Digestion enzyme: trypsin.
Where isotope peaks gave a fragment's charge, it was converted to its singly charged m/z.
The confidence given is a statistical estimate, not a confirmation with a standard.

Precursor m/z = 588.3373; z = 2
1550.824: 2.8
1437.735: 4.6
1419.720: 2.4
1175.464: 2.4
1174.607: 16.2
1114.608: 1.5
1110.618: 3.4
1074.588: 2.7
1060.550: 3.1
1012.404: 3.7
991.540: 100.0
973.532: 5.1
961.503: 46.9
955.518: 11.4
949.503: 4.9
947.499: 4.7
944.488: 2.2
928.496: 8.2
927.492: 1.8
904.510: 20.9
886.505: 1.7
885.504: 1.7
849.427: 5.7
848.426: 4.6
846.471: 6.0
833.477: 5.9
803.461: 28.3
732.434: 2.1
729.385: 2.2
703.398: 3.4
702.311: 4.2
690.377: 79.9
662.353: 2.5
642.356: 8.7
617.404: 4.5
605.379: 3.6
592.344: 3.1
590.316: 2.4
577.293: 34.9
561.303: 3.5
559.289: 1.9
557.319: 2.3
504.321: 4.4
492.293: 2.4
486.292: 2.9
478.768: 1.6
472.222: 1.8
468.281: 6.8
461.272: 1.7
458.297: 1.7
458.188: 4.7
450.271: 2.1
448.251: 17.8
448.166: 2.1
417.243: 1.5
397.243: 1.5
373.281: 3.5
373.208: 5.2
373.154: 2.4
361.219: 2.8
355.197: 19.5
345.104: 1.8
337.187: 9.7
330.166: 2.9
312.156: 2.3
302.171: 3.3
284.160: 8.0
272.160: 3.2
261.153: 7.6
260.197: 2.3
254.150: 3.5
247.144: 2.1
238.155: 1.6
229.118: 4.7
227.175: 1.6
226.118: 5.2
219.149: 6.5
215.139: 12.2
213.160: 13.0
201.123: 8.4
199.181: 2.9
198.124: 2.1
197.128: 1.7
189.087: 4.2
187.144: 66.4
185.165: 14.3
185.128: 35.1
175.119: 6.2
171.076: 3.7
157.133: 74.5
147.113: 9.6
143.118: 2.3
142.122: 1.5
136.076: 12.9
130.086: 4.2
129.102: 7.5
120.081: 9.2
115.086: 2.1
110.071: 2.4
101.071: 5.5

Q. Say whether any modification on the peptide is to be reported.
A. No.

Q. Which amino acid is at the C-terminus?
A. Arginine [R].

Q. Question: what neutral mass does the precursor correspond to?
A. Neutral mass: 1174.660 Da; formula: (m/z − 1.00728) × 2.

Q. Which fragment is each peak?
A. 175.119 [y1], 361.219 [y3], 448.251 [y4], 577.293 [y5], 690.377 [y6], 803.461 [y7], 904.510 [y8], 991.540 [y9], 185.128 [b2], 272.160 [b3], 373.208 [b4], 486.292 [b5], 886.505 [y8-H2O], 973.532 [y9-H2O], 254.150 [b3-H2O], 355.197 [b4-H2O], 468.281 [b5-H2O], 157.133 [a2], 458.297 [a5], 171.076 [int ST-H2O], 187.144 [int TI-CO], 189.087 [int ST], 197.128 [int TI-H2O], 199.181 [int IL-CO], 201.123 [int IS], 215.139 [int TI], 227.175 [int IL], 284.160 [int IST-H2O], 302.171 [int IST], 312.156 [int LES-H2O], 330.166 [int LES]

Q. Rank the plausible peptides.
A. AISTILESVSR
Posterior probability: 99%

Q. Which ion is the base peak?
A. For m/z 991.540, the assignment is y9: the last 9 residues (STILESVSR), charge 1+.

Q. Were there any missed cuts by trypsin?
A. Missed cleavages: none.

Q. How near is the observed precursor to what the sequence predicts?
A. Calculated m/z: 588.3352; error: +3.7 ppm.